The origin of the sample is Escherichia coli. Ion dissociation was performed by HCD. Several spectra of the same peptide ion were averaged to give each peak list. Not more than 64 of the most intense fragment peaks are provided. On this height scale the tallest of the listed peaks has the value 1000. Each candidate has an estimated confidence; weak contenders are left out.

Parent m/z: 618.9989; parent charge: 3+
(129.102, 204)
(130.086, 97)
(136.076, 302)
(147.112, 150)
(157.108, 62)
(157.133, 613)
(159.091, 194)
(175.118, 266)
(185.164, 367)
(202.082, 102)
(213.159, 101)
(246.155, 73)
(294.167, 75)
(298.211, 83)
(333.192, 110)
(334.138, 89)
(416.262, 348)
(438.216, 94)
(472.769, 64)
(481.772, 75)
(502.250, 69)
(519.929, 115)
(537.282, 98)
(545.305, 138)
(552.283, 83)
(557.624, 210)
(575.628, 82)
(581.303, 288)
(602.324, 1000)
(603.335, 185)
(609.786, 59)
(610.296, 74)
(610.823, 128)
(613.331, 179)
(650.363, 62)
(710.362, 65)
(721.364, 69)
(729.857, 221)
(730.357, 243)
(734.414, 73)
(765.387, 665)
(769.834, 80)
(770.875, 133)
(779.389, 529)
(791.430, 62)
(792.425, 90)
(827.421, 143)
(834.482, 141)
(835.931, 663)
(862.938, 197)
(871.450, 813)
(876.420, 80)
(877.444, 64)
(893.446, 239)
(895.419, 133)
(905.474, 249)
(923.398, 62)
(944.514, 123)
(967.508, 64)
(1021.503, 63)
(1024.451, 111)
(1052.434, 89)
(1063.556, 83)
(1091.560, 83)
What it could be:
1. IAIVH[Carbamidomethyl]DKQQYGEGLAR	more likely than not, 70%
2. IAIVHDK[Carbamidomethyl]QQYGEGLAR	less likely, 15%
3. IAIVHD[Carbamidomethyl]KQQYGEGLAR	less likely, 10%
Ion assignments under the best match: 602.324 (y6), 871.450 (y15^2), 765.387 (y7), 835.931 (y14^2), 157.133 (a2), 779.389 (y13^2), 185.164 (int IV-CO), 416.262 (y4), 136.076 (imm(Y)), 581.303 (y15^3), 175.118 (y1), 730.357 (y12^2+i), 893.446 (y8), 729.857 (y12^2), 557.624 (y14^3), 862.938 (y15-NH3^2), 603.335 (y6+i), 827.421 (y14-NH3^2), 834.482 (b7), 545.305 (y5), 770.875 (y13-NH3^2), 519.929 (y13^3), 213.159 (int IV), 537.282 (int VH[Carbamidomethyl]DK), 438.216 (y8-H2O^2), 298.211 (b3), 876.420 (y8-NH3), 481.772 (b8^2), 246.155 (y2), 502.250 (y9-H2O^2), 472.769 (b8-H2O^2), 1021.503 (y9), 157.108 (y1-H2O)